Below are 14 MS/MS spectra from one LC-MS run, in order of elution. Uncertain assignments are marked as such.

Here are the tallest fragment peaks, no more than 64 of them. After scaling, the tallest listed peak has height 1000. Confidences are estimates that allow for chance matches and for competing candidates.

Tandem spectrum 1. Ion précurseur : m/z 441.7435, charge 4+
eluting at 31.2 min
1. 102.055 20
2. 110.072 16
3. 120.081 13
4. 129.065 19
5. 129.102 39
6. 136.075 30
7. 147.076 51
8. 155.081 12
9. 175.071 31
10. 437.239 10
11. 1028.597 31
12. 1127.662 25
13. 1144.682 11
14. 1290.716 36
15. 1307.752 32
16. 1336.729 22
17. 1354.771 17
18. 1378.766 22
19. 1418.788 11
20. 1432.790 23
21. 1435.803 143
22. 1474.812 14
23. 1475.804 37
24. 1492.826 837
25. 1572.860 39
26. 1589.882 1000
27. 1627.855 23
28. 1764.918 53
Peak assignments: 129.07 int GA | 136.08 imm Y | 147.08 a2 | 155.08 int PG | 175.07 b2 | 437.24 precursor-H2O^4+ | 1028.60 y9-NH3 | 1127.66 y10-NH3 | 1144.68 y10 | 1290.72 y11-NH3 | 1307.75 y11 | 1418.79 y13-NH3 | 1435.80 y13 | 1474.81 y14-H2O | 1475.80 y14-NH3 | 1492.83 y14 | 1572.86 y15-NH3 | 1589.88 y15
Call: SSPGGAYVTRSSAVRLR
Probability: 90%
Monoisotopic mass: 1762.9438 Da | Error: +0.6 ppm

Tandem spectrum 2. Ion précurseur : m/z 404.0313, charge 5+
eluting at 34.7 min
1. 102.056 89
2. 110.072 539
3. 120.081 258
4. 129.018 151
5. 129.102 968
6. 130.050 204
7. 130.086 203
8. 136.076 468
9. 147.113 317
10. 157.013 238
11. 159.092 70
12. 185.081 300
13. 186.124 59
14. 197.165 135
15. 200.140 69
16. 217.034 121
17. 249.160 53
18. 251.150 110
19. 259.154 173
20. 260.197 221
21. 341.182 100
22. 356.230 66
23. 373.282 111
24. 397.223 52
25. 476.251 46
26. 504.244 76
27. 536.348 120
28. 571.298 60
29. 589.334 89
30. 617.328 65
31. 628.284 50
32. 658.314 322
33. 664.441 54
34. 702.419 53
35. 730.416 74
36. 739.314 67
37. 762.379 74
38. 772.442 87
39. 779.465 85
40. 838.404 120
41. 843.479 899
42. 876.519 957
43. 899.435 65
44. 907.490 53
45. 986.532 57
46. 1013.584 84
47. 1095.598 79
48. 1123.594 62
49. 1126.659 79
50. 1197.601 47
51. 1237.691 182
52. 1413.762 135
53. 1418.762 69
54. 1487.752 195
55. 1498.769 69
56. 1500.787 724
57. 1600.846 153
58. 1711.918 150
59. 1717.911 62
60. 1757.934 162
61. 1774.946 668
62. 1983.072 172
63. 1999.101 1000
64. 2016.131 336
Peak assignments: 102.06 imm E | 110.07 imm H | 129.10 y1-H2O | 130.09 y1-NH3 | 136.08 imm Y | 147.11 y1 | 260.20 y2 | 341.18 int PDK | 356.23 b4 | 373.28 y3 | 504.24 int PDKY | 536.35 y4 | 617.33 int PDKYI | 664.44 y5 | 730.42 int PDKYIL | 779.47 y6 | 876.52 y7 | 986.53 b9-NH3 | 1013.58 y8 | 1123.59 b10-NH3 | 1126.66 y9 | 1237.69 b11 | 1418.76 y11 | 1717.91 y14 | 1757.93 y15-NH3 | 1774.95 y15 | 2016.13 precursor
Call: KLGGKNYELHPDKYILK
Probability: 99%
Monoisotopic mass: 2015.1204 Da | Error: -0.1 ppm

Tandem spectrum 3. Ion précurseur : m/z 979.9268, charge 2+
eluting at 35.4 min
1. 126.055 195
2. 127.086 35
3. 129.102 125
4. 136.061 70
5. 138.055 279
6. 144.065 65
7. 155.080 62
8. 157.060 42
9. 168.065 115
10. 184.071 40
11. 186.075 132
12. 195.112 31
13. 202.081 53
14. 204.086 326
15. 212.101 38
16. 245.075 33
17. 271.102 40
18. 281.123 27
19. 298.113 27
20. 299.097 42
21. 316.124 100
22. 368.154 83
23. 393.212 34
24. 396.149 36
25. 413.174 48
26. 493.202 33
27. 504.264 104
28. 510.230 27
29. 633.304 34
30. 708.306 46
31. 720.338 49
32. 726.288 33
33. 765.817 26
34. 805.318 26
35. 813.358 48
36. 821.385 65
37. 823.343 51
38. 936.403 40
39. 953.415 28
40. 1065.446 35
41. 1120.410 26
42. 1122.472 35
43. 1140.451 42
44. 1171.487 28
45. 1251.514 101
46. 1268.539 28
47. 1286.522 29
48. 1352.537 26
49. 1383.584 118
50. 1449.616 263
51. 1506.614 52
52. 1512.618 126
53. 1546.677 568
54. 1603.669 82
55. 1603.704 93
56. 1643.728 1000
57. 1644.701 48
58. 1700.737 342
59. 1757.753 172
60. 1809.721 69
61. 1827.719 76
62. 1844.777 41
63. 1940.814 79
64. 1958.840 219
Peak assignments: 184.07 b3-H2O | 202.08 b3 | 212.10 int GGP | 298.11 b5-H2O | 316.12 b5 | 413.17 b6 | 813.36 y14-H2O^2+ | 1546.68 y13 | 1643.73 y14 | 1700.74 y15 | 1757.75 y16 | 1844.78 y17 | 1958.84 precursor
Call: GGSGGPARC(+57.02)PLC(+57.02)QEPFPDG
Probability: 70%

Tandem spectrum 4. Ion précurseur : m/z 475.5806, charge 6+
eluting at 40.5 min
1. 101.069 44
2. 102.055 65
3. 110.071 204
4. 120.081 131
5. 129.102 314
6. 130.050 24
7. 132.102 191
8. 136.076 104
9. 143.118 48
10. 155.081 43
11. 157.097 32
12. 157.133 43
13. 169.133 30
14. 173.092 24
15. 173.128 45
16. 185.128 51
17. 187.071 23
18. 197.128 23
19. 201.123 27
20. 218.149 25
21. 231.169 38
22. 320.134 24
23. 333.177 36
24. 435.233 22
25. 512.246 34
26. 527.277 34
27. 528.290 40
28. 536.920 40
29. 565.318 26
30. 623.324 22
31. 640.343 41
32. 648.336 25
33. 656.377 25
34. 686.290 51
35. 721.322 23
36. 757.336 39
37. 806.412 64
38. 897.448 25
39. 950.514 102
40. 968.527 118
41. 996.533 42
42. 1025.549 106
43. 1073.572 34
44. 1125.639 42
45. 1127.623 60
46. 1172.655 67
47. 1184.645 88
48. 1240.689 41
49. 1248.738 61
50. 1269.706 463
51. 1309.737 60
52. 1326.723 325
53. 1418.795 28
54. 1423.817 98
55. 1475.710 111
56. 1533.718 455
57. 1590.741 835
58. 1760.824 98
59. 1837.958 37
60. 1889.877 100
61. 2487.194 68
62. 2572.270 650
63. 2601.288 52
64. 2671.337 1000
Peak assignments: -
Call: unidentified

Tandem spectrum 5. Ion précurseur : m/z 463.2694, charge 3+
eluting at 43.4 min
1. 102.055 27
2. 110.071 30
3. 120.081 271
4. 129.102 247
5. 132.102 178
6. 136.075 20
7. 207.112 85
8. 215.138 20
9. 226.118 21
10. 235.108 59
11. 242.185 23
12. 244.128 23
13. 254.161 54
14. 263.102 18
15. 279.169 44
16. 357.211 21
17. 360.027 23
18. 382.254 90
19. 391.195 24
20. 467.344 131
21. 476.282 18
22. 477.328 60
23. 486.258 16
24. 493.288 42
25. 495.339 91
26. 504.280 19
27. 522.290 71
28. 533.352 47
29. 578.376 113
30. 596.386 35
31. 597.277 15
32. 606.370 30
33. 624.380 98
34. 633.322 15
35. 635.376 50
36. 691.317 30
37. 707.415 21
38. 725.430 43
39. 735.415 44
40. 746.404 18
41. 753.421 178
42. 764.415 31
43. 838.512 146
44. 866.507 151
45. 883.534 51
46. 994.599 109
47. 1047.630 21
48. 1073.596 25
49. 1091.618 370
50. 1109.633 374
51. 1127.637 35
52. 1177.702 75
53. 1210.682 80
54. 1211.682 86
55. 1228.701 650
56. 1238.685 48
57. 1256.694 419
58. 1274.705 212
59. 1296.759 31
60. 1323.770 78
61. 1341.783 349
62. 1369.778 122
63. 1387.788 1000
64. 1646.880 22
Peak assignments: 102.06 imm E | 120.08 imm F | 132.10 y1 | 235.11 int DF-CO | 242.19 int KI | 244.13 int KD | 254.16 b2 | 263.10 int DF | 279.17 y2 | 357.21 int IKD | 382.25 b3 | 391.20 int KDF | 467.34 a4 | 477.33 b4-H2O | 486.26 int EIKD | 495.34 b4 | 504.28 y4-H2O | 522.29 y4 | 596.39 a5 | 606.37 b5-H2O | 624.38 b5 | 635.38 y5 | 725.43 a6 | 735.42 b6-H2O | 746.40 y6-H2O | 753.42 b6 | 764.42 y6 | 838.51 a7 | 866.51 b7 | 994.60 b8 | 1091.62 b9-H2O | 1109.63 b9 | 1228.70 a10 | 1238.69 b10-H2O | 1256.69 b10 | 1387.79 precursor
Call: PRKIEEIKDFL
Probability: 98%
Monoisotopic mass: 1386.7871 Da | Error: -0.5 ppm

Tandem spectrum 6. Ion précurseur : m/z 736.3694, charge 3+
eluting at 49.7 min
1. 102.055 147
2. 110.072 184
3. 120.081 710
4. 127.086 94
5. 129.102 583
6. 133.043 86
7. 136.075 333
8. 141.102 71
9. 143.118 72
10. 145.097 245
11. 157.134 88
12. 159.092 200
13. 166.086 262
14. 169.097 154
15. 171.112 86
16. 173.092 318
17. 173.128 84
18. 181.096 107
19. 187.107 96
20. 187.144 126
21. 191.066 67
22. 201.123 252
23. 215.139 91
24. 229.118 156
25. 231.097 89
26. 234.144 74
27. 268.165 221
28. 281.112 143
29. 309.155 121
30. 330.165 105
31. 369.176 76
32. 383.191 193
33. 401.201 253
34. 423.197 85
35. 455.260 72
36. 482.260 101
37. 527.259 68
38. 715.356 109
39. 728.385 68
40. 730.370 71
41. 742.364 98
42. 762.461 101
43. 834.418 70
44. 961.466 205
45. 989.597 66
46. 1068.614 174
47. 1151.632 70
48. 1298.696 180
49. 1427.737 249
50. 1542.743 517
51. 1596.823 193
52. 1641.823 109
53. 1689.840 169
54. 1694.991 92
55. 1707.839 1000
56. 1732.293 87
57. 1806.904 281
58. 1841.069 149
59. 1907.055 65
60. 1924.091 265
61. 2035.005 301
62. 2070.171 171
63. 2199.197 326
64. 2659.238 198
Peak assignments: 102.06 imm E | 120.08 imm F | 145.10 a2 | 166.09 y1 | 173.09 b2 | 268.17 b3-H2O | 281.11 y2 | 330.17 int TID | 383.19 b4-H2O | 401.20 b4 | 482.26 b5-H2O | 730.37 precursor-H2O^3+ | 961.47 y17^2+ | 1689.84 y15-H2O | 1707.84 y15 | 1806.90 y16 | 2035.01 y18
Call: ATIDVPAVDKTKQTVTEEDF
Probability: 90%
Monoisotopic mass: 2206.1005 Da | Error: -6.4 ppm

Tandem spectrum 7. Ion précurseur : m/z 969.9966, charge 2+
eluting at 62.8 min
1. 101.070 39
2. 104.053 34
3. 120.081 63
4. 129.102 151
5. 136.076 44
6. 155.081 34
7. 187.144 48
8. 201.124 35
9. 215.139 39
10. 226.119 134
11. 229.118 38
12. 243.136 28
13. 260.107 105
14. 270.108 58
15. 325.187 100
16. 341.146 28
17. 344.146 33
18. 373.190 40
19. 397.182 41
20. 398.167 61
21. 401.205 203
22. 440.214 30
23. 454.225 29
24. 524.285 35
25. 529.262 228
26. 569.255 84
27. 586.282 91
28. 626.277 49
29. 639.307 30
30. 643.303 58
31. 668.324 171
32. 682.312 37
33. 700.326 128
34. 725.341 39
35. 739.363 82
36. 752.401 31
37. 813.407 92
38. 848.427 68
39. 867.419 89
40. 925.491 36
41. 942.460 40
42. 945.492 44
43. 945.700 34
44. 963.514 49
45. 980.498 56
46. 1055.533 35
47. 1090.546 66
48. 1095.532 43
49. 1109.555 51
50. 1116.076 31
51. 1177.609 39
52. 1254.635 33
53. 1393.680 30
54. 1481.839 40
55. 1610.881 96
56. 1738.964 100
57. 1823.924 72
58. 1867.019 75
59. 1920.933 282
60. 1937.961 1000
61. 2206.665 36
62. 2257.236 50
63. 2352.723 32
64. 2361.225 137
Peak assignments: 101.07 imm Q | 187.14 a2 | 215.14 b2 | 401.21 y4 | 529.26 y5 | 569.26 y6-NH3 | 586.28 y6 | 682.31 y7-H2O | 700.33 y7 | 813.41 y8 | 867.42 y9-NH3 | 1109.56 b11-NH3
Call: TLKSPADRDAALNGQGEPV
Probability: 80%

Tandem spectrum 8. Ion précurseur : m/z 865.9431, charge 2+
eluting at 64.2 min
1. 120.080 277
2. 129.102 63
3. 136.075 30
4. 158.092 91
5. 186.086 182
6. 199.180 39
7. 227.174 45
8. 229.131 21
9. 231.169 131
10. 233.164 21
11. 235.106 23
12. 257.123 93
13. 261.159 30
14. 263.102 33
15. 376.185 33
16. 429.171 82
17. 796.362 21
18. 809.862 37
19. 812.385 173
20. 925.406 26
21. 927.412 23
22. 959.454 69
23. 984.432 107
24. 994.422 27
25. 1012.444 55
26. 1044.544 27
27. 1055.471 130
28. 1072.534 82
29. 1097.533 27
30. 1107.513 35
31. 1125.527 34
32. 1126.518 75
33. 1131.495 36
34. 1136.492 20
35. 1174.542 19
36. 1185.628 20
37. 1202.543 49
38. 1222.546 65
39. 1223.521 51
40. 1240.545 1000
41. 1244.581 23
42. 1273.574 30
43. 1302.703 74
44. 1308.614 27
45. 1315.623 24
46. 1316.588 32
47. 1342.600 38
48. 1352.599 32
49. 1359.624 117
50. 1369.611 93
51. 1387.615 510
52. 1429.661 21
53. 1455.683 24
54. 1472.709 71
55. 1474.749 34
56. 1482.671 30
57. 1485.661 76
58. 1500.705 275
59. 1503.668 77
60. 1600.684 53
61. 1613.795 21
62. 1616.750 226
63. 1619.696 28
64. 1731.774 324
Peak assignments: 120.08 imm F | 158.09 a2 | 186.09 b2 | 199.18 int LL-CO | 227.17 int LL | 229.13 a3 | 231.17 y2 | 233.16 int FL-CO | 235.11 int DF-CO | 257.12 b3 | 261.16 int FL | 263.10 int DF | 376.19 int LDF | 429.17 b5 | 796.36 b8 | 925.41 b9 | 994.42 b10-H2O | 1012.44 b10 | 1097.53 a11 | 1107.51 b11-H2O | 1125.53 b11 | 1222.55 b12-H2O | 1223.52 b12-NH3 | 1240.55 b12 | 1302.70 y11 | 1359.62 a13 | 1369.61 b13-H2O | 1387.62 b13 | 1472.71 a14 | 1474.75 y13 | 1482.67 b14-H2O | 1500.71 b14 | 1613.80 b15
Call: NAAGDPNRESLDFLLV
Probability: 99%
Monoisotopic mass: 1729.8635 Da | Error: +4.7 ppm

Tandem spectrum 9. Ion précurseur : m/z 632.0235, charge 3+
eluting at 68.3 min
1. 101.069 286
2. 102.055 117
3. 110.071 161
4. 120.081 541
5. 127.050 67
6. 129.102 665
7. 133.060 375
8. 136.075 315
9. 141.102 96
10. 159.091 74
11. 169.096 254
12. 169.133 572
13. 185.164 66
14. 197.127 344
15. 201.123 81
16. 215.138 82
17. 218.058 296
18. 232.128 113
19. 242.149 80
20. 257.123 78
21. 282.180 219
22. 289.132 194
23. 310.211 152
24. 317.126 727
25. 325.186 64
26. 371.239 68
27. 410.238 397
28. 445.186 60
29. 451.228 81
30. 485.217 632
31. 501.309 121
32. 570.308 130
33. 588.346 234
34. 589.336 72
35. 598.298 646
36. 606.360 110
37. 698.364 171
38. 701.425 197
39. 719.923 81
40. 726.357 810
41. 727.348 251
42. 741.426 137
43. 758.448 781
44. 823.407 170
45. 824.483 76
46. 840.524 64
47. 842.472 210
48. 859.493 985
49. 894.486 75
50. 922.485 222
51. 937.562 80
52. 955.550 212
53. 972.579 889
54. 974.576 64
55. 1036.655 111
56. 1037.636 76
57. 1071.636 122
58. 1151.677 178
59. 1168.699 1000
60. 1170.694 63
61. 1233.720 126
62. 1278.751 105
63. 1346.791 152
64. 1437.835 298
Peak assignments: 101.07 imm Q | 133.06 y1 | 141.10 int PA-CO | 169.10 int PA | 169.13 int VP-CO | 197.13 int VP | 201.12 int LS | 215.14 int LT | 218.06 b2 | 232.13 y2 | 242.15 int IQ | 282.18 int PAI | 289.13 a3 | 310.21 int PVL | 317.13 b3 | 325.19 int QPV | 410.24 int PAIQ | 485.22 b5 | 501.31 y4 | 570.31 a6 | 588.35 y5 | 598.30 b6 | 606.36 int PAIQPV | 698.36 a7 | 701.43 y6 | 726.36 b7 | 741.43 y7-NH3 | 758.45 y7 | 823.41 b8 | 842.47 y8-NH3 | 859.49 y8 | 894.49 a9 | 922.49 b9 | 955.55 y9-NH3 | 972.58 y9 | 1071.64 y10 | 1151.68 y11-NH3 | 1168.70 y11 | 1278.75 y12-H2O
Call: C(+57.02)GVPAIQPVLTGLSRIVN
Probability: 99%
Monoisotopic mass: 1893.0506 Da | Error: -1.0 ppm

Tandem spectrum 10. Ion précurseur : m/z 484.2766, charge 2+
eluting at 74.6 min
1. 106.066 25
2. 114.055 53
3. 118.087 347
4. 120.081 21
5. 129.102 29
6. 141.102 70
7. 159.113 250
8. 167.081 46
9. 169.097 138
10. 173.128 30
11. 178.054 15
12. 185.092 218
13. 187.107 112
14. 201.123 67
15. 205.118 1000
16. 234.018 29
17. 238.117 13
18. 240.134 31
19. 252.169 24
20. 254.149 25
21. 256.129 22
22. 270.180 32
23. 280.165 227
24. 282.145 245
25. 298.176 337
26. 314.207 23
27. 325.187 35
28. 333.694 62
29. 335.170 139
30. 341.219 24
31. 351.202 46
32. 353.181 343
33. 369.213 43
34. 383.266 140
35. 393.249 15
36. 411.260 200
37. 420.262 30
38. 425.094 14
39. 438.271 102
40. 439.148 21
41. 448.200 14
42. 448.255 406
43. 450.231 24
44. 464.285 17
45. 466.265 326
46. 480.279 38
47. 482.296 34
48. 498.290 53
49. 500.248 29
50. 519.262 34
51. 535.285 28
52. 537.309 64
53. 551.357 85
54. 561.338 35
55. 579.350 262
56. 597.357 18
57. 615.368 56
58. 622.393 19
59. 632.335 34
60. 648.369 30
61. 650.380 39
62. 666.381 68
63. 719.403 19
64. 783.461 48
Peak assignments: 114.06 b1 | 118.09 y1 | 141.10 int AP-CO | 167.08 b2-H2O | 169.10 int AP | 173.13 int SL-CO | 185.09 b2 | 187.11 y2-H2O | 201.12 int SL | 205.12 y2 | 238.12 int APS-H2O | 240.13 int APA | 254.15 a3 | 256.13 int APS | 280.17 int PSL-H2O | 282.15 b3 | 298.18 int PSL | 314.21 int SLI | 325.19 a4 | 335.17 b4-H2O | 353.18 b4 | 369.21 int APSL | 411.26 int PSLI | 450.23 b5 | 466.27 int PAPSL | 498.29 int PSLIS | 519.26 b6-H2O | 579.35 int PAPSLI | 597.36 y6-H2O | 615.37 y6 | 632.34 b7-H2O | 783.46 y8
Call: (+42.01)-AAPAPSLISV
Probability: 95%
Monoisotopic mass: 966.5386 Da | Error: +0.1 ppm

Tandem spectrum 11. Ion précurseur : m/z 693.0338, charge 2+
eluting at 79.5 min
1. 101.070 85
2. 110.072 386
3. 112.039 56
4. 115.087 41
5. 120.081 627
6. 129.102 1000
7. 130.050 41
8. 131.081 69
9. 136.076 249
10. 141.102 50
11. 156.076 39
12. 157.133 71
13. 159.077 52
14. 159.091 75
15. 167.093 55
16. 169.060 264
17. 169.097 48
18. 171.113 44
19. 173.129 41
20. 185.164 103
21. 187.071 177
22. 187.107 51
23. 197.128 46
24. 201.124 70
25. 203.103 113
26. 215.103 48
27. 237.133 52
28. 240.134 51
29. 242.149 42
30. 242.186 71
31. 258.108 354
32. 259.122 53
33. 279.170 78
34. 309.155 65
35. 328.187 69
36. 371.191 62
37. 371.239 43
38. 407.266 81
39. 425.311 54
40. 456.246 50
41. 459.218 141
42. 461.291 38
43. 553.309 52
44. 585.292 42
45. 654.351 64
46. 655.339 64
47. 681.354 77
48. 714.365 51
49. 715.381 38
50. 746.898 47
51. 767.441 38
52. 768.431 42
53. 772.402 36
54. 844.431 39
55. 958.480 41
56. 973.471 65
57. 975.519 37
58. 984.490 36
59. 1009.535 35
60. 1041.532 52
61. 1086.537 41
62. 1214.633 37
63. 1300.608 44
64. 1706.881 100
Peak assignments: -
Call: unidentified

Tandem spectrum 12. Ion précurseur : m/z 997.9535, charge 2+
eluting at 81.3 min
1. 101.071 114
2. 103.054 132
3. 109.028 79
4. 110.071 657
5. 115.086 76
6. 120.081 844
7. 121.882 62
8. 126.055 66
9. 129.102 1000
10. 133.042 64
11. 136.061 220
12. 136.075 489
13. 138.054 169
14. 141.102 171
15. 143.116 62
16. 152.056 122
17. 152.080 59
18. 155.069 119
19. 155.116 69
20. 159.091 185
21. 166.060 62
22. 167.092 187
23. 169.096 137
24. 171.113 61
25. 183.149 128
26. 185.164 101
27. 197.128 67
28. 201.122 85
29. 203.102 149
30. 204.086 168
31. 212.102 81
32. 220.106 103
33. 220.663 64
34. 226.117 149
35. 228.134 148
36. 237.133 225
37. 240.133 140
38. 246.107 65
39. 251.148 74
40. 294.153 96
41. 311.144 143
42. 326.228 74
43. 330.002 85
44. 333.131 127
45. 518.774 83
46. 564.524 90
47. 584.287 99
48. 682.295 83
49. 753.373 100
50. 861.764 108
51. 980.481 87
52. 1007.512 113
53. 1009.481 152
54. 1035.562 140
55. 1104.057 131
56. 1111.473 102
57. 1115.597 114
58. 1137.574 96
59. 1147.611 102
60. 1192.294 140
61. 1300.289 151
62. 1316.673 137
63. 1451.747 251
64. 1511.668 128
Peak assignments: -
Call: no peptide assigned

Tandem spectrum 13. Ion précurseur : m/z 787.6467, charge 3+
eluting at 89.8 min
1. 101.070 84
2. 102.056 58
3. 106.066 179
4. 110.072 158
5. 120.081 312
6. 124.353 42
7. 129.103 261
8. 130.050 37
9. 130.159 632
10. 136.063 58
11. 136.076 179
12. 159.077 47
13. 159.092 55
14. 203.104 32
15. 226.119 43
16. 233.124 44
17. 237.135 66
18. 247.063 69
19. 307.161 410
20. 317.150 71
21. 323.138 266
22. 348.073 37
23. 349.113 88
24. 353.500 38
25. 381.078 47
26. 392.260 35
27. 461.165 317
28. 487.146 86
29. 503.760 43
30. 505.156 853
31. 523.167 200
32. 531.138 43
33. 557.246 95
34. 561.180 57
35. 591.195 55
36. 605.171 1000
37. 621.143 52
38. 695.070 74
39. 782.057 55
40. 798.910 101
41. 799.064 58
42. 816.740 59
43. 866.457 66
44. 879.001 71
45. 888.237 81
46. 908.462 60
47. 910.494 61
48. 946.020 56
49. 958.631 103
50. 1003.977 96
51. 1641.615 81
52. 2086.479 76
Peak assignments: -
Call: no reliable match

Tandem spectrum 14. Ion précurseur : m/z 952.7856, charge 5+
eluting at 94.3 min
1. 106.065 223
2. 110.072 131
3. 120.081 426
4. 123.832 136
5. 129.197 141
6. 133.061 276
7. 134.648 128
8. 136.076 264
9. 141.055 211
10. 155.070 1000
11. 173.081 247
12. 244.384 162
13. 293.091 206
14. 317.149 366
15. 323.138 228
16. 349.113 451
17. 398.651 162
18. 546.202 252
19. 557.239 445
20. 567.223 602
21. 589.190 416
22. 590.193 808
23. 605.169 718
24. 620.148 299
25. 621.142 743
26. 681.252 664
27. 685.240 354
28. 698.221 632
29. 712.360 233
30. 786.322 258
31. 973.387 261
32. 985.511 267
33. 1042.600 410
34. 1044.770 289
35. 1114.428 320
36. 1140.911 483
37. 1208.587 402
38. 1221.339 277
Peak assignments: -
Call: none found

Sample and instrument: Derived from Mus musculus. Experimental condition: extract: 80% acetonitrile supernatant, HLB solid phase extraction, reduced and alkylated peptides. The samples were not digested with a protease. The mass spectrometer was Q Exactive.